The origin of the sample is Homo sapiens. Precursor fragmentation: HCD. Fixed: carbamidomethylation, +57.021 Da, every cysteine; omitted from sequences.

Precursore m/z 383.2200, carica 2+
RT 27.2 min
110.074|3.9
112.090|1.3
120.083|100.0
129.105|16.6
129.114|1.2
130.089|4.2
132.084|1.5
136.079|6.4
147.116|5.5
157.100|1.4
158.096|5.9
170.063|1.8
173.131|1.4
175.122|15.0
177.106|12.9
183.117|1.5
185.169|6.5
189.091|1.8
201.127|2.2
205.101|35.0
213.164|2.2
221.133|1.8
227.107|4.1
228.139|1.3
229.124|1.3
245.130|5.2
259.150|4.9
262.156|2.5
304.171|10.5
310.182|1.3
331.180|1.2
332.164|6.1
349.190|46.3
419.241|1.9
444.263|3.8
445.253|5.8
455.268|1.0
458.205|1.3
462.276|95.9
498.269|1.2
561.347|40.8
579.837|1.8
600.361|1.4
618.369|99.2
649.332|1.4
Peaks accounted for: y1 +R (175.122), y2 +S (262.156), b3 +FGV (304.171), y4-18 (444.263), imm. F (120.083), imm. R (129.114)
Putative peptide: FGVLSSR - 0.85
Mods: none; Chemical formula: C34H56N10O10; Calculated mass: 764.4181 Da; Intensity explained: 23%; Backbone bonds with an ion: 3 of 6; Source protein: DNA damage-binding protein 1 (DDB1, Q16531); Location: 733-739; Neutral mass: 764.425 Da; Order not fixed by the main ion series: F1-V3, L4-S5